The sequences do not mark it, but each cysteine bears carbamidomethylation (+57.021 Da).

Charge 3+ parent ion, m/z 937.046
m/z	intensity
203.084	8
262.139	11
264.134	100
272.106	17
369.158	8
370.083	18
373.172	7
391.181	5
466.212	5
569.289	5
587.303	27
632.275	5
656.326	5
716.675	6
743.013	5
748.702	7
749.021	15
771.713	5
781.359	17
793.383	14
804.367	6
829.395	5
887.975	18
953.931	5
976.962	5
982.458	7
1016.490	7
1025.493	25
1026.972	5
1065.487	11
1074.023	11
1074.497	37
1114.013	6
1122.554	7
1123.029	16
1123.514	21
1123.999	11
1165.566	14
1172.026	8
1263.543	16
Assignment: MAS(ph)PPPSGPPS(ph)AAHTPFHQS(ph)PVEDK
Estimated confidence: weak, 50%
Other contenders: MAS(ph)PPPSGPPSAAHT(ph)PFHQS(ph)PVEDK (very weak, 35%)
The fragments leave the site open.
Observed mass: 2808.116 Da
Ion assignments (top candidate):
203.084	8	b2
262.139	11	y2
264.134	100	?
272.106	17	b3-H3PO4
369.158	8	b4-H3PO4
370.083	18	b3
373.172	7	y3-H2O
391.181	5	y3
466.212	5	b5-H3PO4
569.289	5	y5-H2O
587.303	27	y5
632.275	5	y10^2
656.326	5	y6-H3PO4
716.675	6	?
743.013	5	?
748.702	7	?
749.021	15	?
771.713	5	?
781.359	17	?
793.383	14	?
804.367	6	b9-H3PO4
829.395	5	?
887.975	18	?
953.931	5	y17-H3PO4^2
976.962	5	?
982.458	7	?
1016.490	7	?
1025.493	25	?
1026.972	5	?
1065.487	11	?
1074.023	11	?
1074.497	37	?
1114.013	6	?
1122.554	7	?
1123.029	16	?
1123.514	21	?
1123.999	11	?
1165.566	14	y10-H3PO4
1172.026	8	?
1263.543	16	y10

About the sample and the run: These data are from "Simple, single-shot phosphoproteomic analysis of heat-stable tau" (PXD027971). The study covers Macaca mulatta and Rattus norvegicus. The protease used was trypsin. Measurements were performed with Q Exactive as the instrument.